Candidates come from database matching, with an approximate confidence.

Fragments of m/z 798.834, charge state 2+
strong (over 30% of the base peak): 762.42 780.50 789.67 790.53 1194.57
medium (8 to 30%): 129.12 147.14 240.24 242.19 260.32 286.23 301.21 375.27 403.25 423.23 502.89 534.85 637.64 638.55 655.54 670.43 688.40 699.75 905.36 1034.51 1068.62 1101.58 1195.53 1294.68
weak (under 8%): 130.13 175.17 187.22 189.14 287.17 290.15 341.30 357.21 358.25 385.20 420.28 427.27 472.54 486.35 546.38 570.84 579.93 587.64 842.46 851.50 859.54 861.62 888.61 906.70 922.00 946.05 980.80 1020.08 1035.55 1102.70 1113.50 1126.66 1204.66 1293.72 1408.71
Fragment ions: 147.14: y1 +K, 260.32: y2 +L, 423.23: y3 +Y, 905.36: y7, 1034.51: y8 +E, 1194.57: y9 +C[+57.0215], 1293.72: y10 +V, 403.25: b3 +[+42.0106]-M[+15.9949]NV, 129.12: y1-H2O, 242.19: y2-H2O, 638.55: y10-H2O^2, 286.23: b2-H2O, 385.20: b3-H2O, 546.38: b4-NH3, 375.27: a3, 789.67: precursor-H2O^2, 1035.55: y8 M+1, 1195.53: y9 M+1
Candidate sequences: {"[+42.0106]-M[+15.9949]NVC[+57.0215]EQC[+57.0215]GHYLK": "toss-up"}
Precursor neutral mass: 1595.653 Da

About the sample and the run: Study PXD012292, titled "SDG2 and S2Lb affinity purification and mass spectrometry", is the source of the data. Taxonomy: Arabidopsis thaliana. Experimental condition: material: seedlings; time: 10 days old. The peptides result from digestion with trypsin. Acquisition instrument: Orbitrap Fusion. The fragment scans are low resolution (about ±0.5 m/z).